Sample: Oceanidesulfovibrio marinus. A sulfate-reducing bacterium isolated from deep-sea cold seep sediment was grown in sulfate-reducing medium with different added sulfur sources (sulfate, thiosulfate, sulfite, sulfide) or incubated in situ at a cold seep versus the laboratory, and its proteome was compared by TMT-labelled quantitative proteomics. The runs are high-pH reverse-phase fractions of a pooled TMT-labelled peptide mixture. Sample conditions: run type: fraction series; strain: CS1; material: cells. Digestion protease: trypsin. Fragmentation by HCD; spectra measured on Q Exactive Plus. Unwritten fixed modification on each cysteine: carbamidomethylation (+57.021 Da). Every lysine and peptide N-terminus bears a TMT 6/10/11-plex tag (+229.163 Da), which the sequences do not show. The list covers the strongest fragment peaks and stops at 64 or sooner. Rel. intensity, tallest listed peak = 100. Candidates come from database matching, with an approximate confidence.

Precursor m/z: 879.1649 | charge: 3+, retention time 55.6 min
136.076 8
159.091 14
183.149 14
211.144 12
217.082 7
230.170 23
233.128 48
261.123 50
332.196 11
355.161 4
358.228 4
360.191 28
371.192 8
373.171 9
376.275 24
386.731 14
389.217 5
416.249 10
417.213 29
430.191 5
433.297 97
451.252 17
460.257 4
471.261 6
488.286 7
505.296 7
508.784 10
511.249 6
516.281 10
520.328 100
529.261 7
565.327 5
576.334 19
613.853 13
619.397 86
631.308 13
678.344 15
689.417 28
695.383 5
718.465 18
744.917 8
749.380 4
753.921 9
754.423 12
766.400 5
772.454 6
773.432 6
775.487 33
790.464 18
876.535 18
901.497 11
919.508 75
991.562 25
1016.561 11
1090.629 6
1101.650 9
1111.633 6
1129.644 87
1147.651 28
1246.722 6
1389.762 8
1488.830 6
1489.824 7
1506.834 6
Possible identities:
  GAFALTEPLPYVGVDTGVVSGK | secure, 99%
Modified residues: only the fixed ones
Elemental formula: C116[13C]8H197N25[15N]2O35
Monoisotopic mass: 2634.4674 Da
Precursor error: +2.1 ppm
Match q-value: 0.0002
Measured neutral mass: 2634.473 Da
Residues whose order the peaks leave open: G1-A2, P10-Y11
Peak labels:
136.076 → imm Y
183.149 → PL-CO internal
211.144 → PL internal
217.082 → DT internal
230.170 → whole tag
233.128 → PY-CO internal
261.123 → PY internal
332.196 → FAL internal
358.228 → b2
360.191 → PYV internal
371.192 → VGVD internal
373.171 → GVDT internal
376.275 → y1
417.213 → PYVG internal
433.297 → y2
471.261 → PLPY internal
505.296 → b3
516.281 → PYVGV internal
520.328 → y3
565.327 → y10-H2O^2
576.334 → b4
619.397 → y4
631.308 → PYVGVD internal
689.417 → b5
718.465 → y5
744.917 → y13-H2O^2
753.921 → y13^2
754.423 → y13^2 13C
772.454 → b6-H2O
775.487 → y6
790.464 → b6
876.535 → y7
901.497 → b7-H2O
919.508 → b7
991.562 → y8
1016.561 → b8
1090.629 → y9
1101.650 → a9
1111.633 → b9-H2O
1129.644 → b9
1147.651 → y10
1246.722 → y11
1389.762 → b11
1488.830 → b12
1489.824 → b12 13C
1506.834 → y13